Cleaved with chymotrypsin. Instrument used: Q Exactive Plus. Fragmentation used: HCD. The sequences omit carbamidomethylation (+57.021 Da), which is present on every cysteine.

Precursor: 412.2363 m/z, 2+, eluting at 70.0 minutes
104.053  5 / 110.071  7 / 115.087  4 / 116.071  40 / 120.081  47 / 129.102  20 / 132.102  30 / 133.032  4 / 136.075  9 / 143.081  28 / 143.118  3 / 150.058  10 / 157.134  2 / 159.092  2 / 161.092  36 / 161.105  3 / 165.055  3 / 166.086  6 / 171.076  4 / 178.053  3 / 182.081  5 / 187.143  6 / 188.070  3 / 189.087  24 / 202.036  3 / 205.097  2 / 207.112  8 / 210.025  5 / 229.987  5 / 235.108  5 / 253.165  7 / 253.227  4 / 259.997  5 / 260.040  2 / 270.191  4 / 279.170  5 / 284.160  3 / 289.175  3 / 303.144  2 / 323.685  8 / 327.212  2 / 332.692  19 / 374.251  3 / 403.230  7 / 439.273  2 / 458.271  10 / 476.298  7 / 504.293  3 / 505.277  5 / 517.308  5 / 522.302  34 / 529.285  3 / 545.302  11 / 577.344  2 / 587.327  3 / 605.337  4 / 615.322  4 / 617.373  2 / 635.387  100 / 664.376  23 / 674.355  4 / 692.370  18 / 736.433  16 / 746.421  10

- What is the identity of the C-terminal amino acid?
  Leucine or isoleucine (L/I).

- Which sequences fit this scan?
  STIRSFL
Match confidence: 99%

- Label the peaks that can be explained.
  120.081 (imm. F) | 132.102 (y1) | 161.092 (a2) | 171.076 (b2-H2O) | 189.087 (b2) | 207.112 (internal-SF-CO) | 235.108 (internal-SF) | 270.191 (internal-IR) | 279.170 (y2) | 284.160 (b3-H2O) | 403.230 (precursor-H2O^2) | 458.271 (b4) | 504.293 (y4-H2O) | 505.277 (y4-NH3) | 517.308 (a5) | 522.302 (y4) | 545.302 (b5) | 617.373 (y5-H2O) | 635.387 (y5) | 664.376 (a6) | 674.355 (b6-H2O) | 692.370 (b6) | 736.433 (y6)

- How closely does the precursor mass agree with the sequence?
  The expected m/z is 412.2373, making the error -2.3 ppm.